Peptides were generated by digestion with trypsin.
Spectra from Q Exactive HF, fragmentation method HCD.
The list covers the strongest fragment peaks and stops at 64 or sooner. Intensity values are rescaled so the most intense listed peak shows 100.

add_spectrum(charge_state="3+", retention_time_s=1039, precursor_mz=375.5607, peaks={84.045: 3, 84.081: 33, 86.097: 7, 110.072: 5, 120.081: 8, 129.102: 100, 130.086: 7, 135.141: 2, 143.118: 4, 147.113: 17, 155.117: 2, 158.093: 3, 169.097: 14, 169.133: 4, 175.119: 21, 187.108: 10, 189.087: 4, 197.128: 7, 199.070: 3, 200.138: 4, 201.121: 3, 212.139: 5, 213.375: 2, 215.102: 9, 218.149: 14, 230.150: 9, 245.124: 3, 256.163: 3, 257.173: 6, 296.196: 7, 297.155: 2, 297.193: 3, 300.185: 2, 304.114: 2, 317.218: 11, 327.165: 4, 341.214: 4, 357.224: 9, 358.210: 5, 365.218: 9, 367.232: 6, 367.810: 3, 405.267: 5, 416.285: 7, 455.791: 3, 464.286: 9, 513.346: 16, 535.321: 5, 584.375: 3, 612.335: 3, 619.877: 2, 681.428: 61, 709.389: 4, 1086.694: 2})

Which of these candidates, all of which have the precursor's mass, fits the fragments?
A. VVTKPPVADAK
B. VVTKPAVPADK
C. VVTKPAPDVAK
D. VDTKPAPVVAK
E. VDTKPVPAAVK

Option D: VDTKPAPVVAK.

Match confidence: almost certain
Labelled peaks: 129.102 = y1-H2O, 681.428 = y7, 84.081 = imm. K-NH3, 147.113 = y1, 218.149 = y2, 317.218 = y3, 187.108 = a2, 215.102 = b2, 365.218 = internal PAPV, 464.286 = internal PAPVV, 296.196 = internal PVV, 130.086 = y1-NH3, 416.285 = y4, 367.232 = internal APVV, 257.173 = y5 2+, 535.321 = internal PAPVVA, 405.267 = y8 2+, 341.214 = y7 2+, 200.138 = y2-H2O, 709.389 = b7, 584.375 = y6, 455.791 = y9 2+, 297.193 = internal KPA, 201.121 = y2-NH3, 612.335 = b6